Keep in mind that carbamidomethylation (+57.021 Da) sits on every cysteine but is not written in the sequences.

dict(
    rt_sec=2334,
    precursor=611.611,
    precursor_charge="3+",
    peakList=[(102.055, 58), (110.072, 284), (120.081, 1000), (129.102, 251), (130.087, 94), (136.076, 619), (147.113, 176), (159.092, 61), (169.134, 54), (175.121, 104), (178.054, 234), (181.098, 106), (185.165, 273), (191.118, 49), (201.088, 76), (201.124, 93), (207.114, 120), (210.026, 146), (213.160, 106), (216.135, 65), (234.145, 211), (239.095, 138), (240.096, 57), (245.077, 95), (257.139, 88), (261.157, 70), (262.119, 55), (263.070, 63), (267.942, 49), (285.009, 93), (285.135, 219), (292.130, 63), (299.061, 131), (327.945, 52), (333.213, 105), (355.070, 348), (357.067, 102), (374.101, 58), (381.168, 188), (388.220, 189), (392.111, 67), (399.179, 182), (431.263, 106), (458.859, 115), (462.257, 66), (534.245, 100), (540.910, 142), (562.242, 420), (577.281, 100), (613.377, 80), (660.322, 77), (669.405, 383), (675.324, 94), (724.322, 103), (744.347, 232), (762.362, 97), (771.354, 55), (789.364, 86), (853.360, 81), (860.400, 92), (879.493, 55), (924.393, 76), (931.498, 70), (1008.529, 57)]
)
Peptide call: HFNYLSFAEM(ox)DEVSK
Confidence: very high, 99%
Modifications: oxidation on M10 | Calculated monoisotopic mass: 1831.8087 Da | Matched intensity: 61% | Cleavages seen: 13 of 14 | Source protein: Dynein axonemal heavy chain 1 (DNAH1, Q9P2D7) | Location: 2360-2374 | Measured neutral mass: 1831.811 Da | Order not shown by the fragments: H1-F2
Peak assignments: 102.055 is imm. E | 110.072 is imm. H | 120.081 is imm. F | 129.102 is y1-18 | 130.087 is y1-17 | 136.076 is imm. Y | 147.113 is y1 | 201.088 is internal-AE | 201.124 is internal-LS | 216.135 is y2-18 | 234.145 is y2 | 245.077 is internal-DE | 257.139 is a2 | 262.119 is internal-FN | 263.070 is internal-M(ox)D | 285.135 is b2 | 333.213 is y3 | 374.101 is internal-EM(ox)D-18 | 381.168 is b3-18 | 392.111 is internal-EM(ox)D | 399.179 is b3 | 462.257 is y4 | 534.245 is a4 | 562.242 is b4 | 577.281 is y5 | 660.322 is y6-64 | 675.324 is b5 | 724.322 is y6 | 744.347 is b6-18 | 762.362 is b6 | 789.364 is y7-64 | 853.360 is y7 | 860.400 is y8-64 | 924.393 is y8

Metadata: The sample was prepared from Homo sapiens. The sample: material: ejaculated spermatozoa. Proteins were digested with trypsin. Peptide fragmentation: HCD.